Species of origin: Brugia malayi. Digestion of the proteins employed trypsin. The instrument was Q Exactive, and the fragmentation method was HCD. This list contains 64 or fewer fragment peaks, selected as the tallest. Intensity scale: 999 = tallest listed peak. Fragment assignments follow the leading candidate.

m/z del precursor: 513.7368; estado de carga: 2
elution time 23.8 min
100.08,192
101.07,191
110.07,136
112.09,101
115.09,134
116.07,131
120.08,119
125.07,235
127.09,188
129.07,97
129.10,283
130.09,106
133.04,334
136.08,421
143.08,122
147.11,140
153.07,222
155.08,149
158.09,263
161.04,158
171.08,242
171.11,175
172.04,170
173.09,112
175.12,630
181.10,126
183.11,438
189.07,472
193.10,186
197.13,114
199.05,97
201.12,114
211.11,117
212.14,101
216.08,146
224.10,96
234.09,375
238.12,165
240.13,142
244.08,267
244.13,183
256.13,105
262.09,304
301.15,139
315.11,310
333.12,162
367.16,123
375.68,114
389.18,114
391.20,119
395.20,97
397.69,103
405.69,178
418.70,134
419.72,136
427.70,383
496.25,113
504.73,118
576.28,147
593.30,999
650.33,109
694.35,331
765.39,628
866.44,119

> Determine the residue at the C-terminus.
Arginine, symbol R.

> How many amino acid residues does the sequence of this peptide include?
A total of 9 residues.

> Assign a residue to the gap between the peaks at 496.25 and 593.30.
Observed 97.05, residue mass 97.05, matched to proline (P).

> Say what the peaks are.
y(1) at 175.12 | y(3) at 395.20 | y(4) at 496.25 | y(5) at 593.30 | y(6) at 694.35 | y(7) at 765.39 | y(8) at 866.44 | b(2) at 262.09 | b(3) at 333.12 | y(1)-17 at 158.09 | y(5)-17 at 576.28 | b(2)-18 at 244.08 | b(3)-18 at 315.11 | a(1) at 133.04 | a(2) at 234.09 | precursor-18^2+ at 504.73 | internal TA-18 at 155.08 | internal TA at 173.09 | internal PTG-18 at 238.12 | internal PTG at 256.13 | immonium R-17 at 112.09 | immonium Y at 136.08

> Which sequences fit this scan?
* C[Carbamidomethyl]TATPTGYR (near certain, 99%)

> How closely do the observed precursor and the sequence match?
The m/z calculates to 513.7373, so the error is -1.0 ppm.

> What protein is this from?
EGF-like domain containing protein (Bma-mup-4, A0A4E9F8X6), residues 1442 to 1450.

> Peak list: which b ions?
b2 and b3.

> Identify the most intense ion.
The ion y(5) gives the peak at m/z 593.30; it corresponds to the last 5 residues (PTGYR), charge 1+.